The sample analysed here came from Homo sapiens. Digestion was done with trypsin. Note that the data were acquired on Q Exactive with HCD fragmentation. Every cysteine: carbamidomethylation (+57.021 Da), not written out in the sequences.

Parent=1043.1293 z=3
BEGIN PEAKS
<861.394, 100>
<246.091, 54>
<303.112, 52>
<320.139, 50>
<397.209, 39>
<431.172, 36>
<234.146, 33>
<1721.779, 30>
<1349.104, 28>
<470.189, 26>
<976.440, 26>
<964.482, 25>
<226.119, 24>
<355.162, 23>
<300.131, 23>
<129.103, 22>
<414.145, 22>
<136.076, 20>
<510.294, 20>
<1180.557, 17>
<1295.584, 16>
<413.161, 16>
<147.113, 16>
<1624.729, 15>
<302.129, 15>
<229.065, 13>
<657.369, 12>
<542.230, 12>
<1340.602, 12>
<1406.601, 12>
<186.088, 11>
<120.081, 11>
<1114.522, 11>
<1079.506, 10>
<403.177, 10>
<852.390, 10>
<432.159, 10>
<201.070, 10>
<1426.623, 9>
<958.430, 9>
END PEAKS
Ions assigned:
- 120.08: imm. F
- 129.10: y1-H2O
- 136.08: imm. Y
- 147.11: y1
- 186.09: internal-GQ
- 226.12: internal-QP
- 229.07: b2-NH3
- 234.15: y2
- 246.09: b2
- 300.13: internal-NGQ
- 303.11: b3
- 355.16: internal-PQE
- 397.21: y3
- 403.18: a4
- 413.16: b4-H2O
- 414.15: b4-NH3
- 431.17: b4
- 470.19: internal-PQEN(deam)
- 510.29: y4
- 542.23: internal-PPTMD
- 657.37: y5
- 852.39: y15-H2O 2+
- 861.39: y15 2+
- 964.48: y8
- 1079.51: y9
- 1114.52: y19 2+
- 1180.56: y10
- 1295.58: y11
- 1340.60: y23-NH3 2+
- 1349.10: y23 2+
- 1406.60: b12
- 1426.62: y12
- 1624.73: y14
- 1721.78: y15
Hits:
1. MNGQPQEN(deam)YKNTPPTMDTDGSYFLYSK (likely, 65%)
2. MNGQPQ(deam)ENYKNTPPTMDTDGSYFLYSK (unlikely, 20%)
3. MNGQPQENYKN(deam)TPPTMDTDGSYFLYSK (unlikely, 10%)
Measured neutral mass: 3126.366 Da